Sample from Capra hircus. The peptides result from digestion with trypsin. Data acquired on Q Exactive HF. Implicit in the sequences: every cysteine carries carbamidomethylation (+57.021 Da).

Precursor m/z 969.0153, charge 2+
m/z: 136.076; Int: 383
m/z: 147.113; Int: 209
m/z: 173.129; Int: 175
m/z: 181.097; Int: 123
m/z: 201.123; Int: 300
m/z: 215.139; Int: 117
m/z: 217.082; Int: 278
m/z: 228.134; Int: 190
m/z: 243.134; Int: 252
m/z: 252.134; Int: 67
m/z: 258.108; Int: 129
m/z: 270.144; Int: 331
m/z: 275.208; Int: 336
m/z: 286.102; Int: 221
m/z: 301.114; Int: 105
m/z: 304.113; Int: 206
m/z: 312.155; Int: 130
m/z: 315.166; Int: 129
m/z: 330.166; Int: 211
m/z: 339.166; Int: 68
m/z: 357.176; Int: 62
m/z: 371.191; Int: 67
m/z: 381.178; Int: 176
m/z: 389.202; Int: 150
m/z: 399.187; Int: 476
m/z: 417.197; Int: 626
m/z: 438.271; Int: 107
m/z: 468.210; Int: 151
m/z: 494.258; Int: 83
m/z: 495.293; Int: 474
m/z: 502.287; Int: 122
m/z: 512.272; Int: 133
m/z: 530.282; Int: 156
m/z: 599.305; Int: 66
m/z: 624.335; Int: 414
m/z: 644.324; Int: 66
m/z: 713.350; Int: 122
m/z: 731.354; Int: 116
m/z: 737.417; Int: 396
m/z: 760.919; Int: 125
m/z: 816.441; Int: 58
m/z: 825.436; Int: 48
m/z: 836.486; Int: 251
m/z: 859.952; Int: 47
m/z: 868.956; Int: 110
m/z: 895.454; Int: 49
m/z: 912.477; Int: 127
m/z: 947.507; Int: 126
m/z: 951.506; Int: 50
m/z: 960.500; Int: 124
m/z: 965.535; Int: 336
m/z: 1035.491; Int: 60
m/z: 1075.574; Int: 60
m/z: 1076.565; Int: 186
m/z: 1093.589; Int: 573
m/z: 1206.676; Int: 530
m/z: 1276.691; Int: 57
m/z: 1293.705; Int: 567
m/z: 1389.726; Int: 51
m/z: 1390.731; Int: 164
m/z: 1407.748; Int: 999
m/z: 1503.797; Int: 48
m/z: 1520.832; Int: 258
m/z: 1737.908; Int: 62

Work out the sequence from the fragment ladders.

The precursor has m/z 969.0153 and charge 2+, which gives a neutral mass of 1936.016 Da.

Here is the y series, read from the C-terminus and starting from water plus a proton (19.018):
y1 147.113: +128.095 = K
y2 275.208: +128.095 = K
y3 438.271: +163.063 = Y
y4 495.293: +57.022 = G
y5 624.335: +129.042 = E
y6 737.417: +113.082 = L/I
y7 836.486: +99.069 = V
y8 965.535: +129.049 = E
y9 1093.589: +128.054 = Q
y10 1206.676: +113.087 = L/I
y11 1293.705: +87.029 = S
y12 1407.748: +114.043 = N
y13 1520.832: +113.084 = L/I
Gap between the last y ion and the whole peptide (MH+): 416.19 = a gap, not read here

We read the b series from the N-terminus, starting from a proton (1.007):
b2 201.123: +200.116 = maybe L/I + S, or T + V; order not shown
b4 417.197: +216.074 = maybe D + T, or E + S; order not shown
b5 530.282: +113.085 = L/I
b6 644.324: +114.042 = N
b7 731.354: +87.030 = S

Result: {200.116}{216.074}LNSLQEVLEGYKK, incomplete where a mass is shown. Each L may be isoleucine.

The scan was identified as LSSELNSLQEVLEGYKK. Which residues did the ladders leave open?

- LS: calculated 200.116, observed 200.116
- SE: calculated 216.075, observed 216.074
Peptide mass: 1936.015 Da (calculated).

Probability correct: 0.99
Interpreted peaks: [(1407.75, "y12"), (417.20, "b4"), (1093.59, "y9"), (1293.71, "y11"), (1206.68, "y10"), (399.19, "b4-H2O"), (495.29, "y4"), (624.34, "y5"), (737.42, "y6"), (136.08, "imm Y"), (965.54, "y8"), (275.21, "y2"), (270.14, "b3-H2O"), (201.12, "b2"), (217.08, "internal SE"), (1520.83, "y13"), (243.13, "internal EL"), (836.49, "y7"), (286.10, "internal SSE-H2O"), (330.17, "internal SEL"), (147.11, "y1"), (304.11, "internal SSE"), (228.13, "internal LN"), (1076.57, "y9-NH3"), (173.13, "a2"), (1390.73, "y12-NH3"), (530.28, "b5"), (389.20, "a4"), (512.27, "b5-H2O"), (312.16, "internal SEL-H2O"), (315.17, "internal LNS"), (258.11, "internal QE"), (912.48, "y16^2"), (760.92, "y13^2"), (960.50, "prec-NH3^2"), (713.35, "b7-H2O"), (502.29, "a5"), (215.14, "internal EL-CO"), (731.35, "b7"), (868.96, "y15^2"), (438.27, "y3"), (339.17, "internal ELN-H2O"), (371.19, "internal LQE"), (644.32, "b6"), (357.18, "internal ELN"), (1075.57, "y9-H2O"), (816.44, "y14-H2O^2"), (1389.73, "y12-H2O"), (1503.80, "y13-NH3"), (825.44, "y14^2"), (859.95, "y15-H2O^2")]